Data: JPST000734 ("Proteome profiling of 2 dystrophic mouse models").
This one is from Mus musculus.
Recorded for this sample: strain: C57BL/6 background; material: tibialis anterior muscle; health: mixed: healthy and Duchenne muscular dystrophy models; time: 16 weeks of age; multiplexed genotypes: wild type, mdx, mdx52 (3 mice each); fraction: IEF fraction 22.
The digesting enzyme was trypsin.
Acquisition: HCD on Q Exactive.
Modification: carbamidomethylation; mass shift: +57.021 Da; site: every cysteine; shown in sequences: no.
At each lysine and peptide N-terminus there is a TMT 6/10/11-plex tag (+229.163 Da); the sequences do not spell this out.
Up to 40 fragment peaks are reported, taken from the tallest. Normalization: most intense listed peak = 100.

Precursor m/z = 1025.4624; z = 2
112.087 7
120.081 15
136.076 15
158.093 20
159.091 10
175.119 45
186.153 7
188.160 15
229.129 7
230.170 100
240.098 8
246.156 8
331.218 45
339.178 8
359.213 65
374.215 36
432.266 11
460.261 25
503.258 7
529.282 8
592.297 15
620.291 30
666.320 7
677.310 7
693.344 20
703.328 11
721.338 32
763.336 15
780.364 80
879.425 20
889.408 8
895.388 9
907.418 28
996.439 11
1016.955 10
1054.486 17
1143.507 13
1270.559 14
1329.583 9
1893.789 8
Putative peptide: ETCTWFTDNYEQAR
Reliability: 0.99
Other candidates: -
Modified residues: only the fixed ones; Error: +0.1 ppm; Intensity explained: 93%; Bond coverage: 13 of 13; Source protein: GDP-L-fucose synthase (Gfus, P23591); Taxon: Mus musculus; Precursor neutral mass: 2048.910 Da; Order not fixed by the main ion series: none
Interpreted peaks:
- 175.119: y1
- 246.156: y2
- 374.215: y3
- 503.258: y4
- 666.320: y5
- 780.364: y6
- 895.388: y7
- 996.439: y8
- 1143.507: y9
- 1329.583: y10
- 359.213: b1
- 460.261: b2
- 620.291: b3
- 721.338: b4
- 907.418: b5
- 1054.486: b6
- 1270.559: b8
- 158.093: y1-NH3
- 229.129: y2-NH3
- 763.336: y6-NH3
- 703.328: b4-H2O
- 889.408: b5-H2O
- 331.218: a1
- 432.266: a2
- 592.297: a3
- 693.344: a4
- 879.425: a5
- 1016.955: precursor-NH3^2+
- 112.087: imm(R-NH3)
- 120.081: imm(F)
- 136.076: imm(Y)
- 159.091: imm(W)
- 230.170: intact tag